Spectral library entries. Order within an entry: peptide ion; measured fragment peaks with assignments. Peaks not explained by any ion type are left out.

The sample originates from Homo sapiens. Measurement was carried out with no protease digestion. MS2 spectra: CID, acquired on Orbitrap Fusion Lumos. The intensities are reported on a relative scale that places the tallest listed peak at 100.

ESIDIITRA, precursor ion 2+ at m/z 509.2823
246.156 9 y2
312.155 5 b3-H2O
347.203 42 y3
353.228 4 internal ITR-H2O
371.240 4 internal ITR
401.246 2 y7²⁺
427.182 36 b4-H2O
445.191 2 b4
455.753 18 b8-H2O²⁺
460.287 100 y4
464.758 40 b8²⁺
540.266 49 b5-H2O
558.277 8 b5
573.371 11 y5
653.351 23 b6-H2O
671.361 3 b6
688.399 19 y6
754.397 6 b7-H2O
772.408 2 b7
801.483 5 y7
910.499 8 b8-H2O
P(correct): 99%

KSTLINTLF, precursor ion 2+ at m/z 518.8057
166.086 18 y1
215.139 1 internal TL
279.169 3 y2
329.182 3 internal INT
370.719 2 b7-H2O²⁺
379.723 5 b7²⁺
415.254 2 internal STLI
427.260 12 b8-H2O²⁺
430.265 3 b4
436.265 15 b8²⁺
476.250 2 y4-H2O
494.260 14 y4
543.350 27 b5
607.343 3 y5
657.393 4 b6
740.427 2 b7-H2O
758.440 16 b7
853.515 2 b8-H2O
854.502 2 b8-NH3
871.524 100 b8
P(correct): 99%

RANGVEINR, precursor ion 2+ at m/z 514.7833
157.108 5 y1-H2O
175.118 23 y1
211.118 5 b2-NH3
228.145 6 b2
272.134 11 y2-NH3
385.218 16 y3-NH3
399.210 5 b4
402.245 67 y3
481.250 12 b5-NH3
531.287 4 y4
599.326 11 a6
610.292 36 b6-NH3
627.319 100 b6
687.377 10 y6
740.404 28 b7
784.389 9 y7-NH3
801.421 18 y7
837.420 11 b8-NH3
854.442 39 b8
872.459 33 y8
P(correct): 99%

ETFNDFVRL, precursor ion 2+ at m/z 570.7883
262.118 5 internal FN
271.176 4 y2-NH3
288.203 100 y2
360.155 2 b3-H2O
387.271 27 y3
403.245 4 internal FVR
455.742 10 y7²⁺
474.197 8 b4-H2O
496.235 46 b8-H2O²⁺
505.241 28 b8²⁺
534.340 32 y4
589.225 33 b5-H2O
607.236 2 b5
649.368 21 y5
736.293 37 b6-H2O
763.410 15 y6
835.362 52 b7-H2O
853.375 6 b7
910.477 11 y7
991.464 32 b8-H2O
P(correct): 99%

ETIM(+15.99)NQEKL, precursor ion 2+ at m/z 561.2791
243.170 2 y2-NH3
260.196 23 y2
326.170 5 b3-H2O
371.228 5 y3-H2O
386.202 2 internal QEK
389.239 11 y3
389.691 4 y6²⁺
437.719 2 y7-NH3²⁺
446.234 12 y7²⁺
473.206 21 b4-H2O
486.726 48 b8-H2O²⁺
491.216 2 b4
495.730 9 b8²⁺
496.758 2 y8²⁺
499.288 2 y4-H2O
517.298 7 y4
519.186 2 internal M(+15.99)NQE
529.278 6 precursor-CH4SO²⁺
587.249 8 b5-H2O
613.328 2 y5-H2O
614.320 5 y5-NH3
631.340 30 y5
715.307 20 b6-H2O
733.325 4 b6
760.366 2 y6-H2O
761.349 2 y6-NH3
778.376 21 y6
844.350 100 b7-H2O
862.361 18 b7
891.461 8 y7
972.444 24 b8-H2O
990.458 2 b8
P(correct): 99%

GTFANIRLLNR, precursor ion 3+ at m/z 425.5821
131.081 3 a2
159.076 3 b2
288.134 6 b3-H2O
289.161 1 y2
336.218 2 y5²⁺
372.194 2 b7-NH3²⁺
372.892 16 y9³⁺
392.761 3 y6²⁺
402.246 1 y3
419.578 3 precursor-H2O³⁺
449.782 9 y7²⁺
485.301 30 y8²⁺
515.329 3 y4
558.835 100 y9²⁺
P(correct): 99%